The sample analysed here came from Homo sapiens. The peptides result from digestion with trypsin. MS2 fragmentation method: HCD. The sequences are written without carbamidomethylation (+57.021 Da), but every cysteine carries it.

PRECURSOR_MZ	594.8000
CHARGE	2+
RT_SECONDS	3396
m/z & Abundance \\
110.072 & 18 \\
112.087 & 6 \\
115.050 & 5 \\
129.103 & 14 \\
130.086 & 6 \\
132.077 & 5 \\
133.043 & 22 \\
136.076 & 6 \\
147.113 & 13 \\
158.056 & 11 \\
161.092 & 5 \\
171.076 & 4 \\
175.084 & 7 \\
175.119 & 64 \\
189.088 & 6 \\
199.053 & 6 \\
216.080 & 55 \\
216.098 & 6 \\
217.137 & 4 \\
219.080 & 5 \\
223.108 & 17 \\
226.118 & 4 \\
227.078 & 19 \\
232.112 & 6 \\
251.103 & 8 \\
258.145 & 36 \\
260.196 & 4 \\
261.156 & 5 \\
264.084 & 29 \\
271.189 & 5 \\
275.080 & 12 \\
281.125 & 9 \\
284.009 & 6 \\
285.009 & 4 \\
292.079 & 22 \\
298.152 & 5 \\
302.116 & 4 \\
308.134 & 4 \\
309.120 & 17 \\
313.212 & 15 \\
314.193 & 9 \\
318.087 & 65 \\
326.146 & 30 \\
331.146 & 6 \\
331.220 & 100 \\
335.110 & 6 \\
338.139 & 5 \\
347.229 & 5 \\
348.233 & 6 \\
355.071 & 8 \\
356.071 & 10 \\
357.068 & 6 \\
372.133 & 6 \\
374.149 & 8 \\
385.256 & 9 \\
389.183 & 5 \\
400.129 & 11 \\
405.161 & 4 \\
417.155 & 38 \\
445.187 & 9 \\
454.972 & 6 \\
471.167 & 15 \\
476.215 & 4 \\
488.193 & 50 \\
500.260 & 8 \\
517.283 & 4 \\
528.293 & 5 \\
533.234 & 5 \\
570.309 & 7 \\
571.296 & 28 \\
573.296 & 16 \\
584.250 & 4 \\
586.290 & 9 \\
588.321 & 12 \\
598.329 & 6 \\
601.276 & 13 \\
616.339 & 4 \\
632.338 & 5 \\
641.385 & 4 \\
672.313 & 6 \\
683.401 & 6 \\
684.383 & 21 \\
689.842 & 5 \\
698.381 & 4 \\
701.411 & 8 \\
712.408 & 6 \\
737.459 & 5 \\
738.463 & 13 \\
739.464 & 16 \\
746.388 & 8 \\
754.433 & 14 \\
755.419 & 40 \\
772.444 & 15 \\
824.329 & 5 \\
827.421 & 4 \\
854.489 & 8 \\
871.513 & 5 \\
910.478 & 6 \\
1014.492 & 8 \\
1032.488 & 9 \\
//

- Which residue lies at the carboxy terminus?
  Arginine [R].

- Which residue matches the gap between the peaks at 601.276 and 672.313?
  That is a gap of 71.037, so it matches alanine (A) (residue mass 71.037).

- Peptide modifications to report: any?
  Yes, this peptide has carbamylation on the N-terminus.

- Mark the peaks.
  Imm-R-NH3 at 112.087, Imm-C(cam) at 133.043, b1 at 158.056, y1 at 175.119, y2-H2O at 313.212, y2-NH3 at 314.193, b2 at 318.087, int. CVA at 331.146, y2 at 331.220, b3-NH3 at 400.129, b3 at 417.155, b4-NH3 at 471.167, b4 at 488.193, y4-NH3 at 500.260, y4 at 517.283, y5-H2O at 570.309, y5-NH3 at 571.296, b5-NH3 at 584.250, precursor-NH3++ at 586.290, y5 at 588.321, b5 at 601.276, b6 at 672.313, y6-H2O at 683.401, y6-NH3 at 684.383, y6 at 701.411, y7-H2O at 754.433, y7-NH3 at 755.419, y7 at 772.444, y8-NH3 at 854.489, y8 at 871.513

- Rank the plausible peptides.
  [+43.0058]-NCVAIAADRR
Confidence: confident, 99%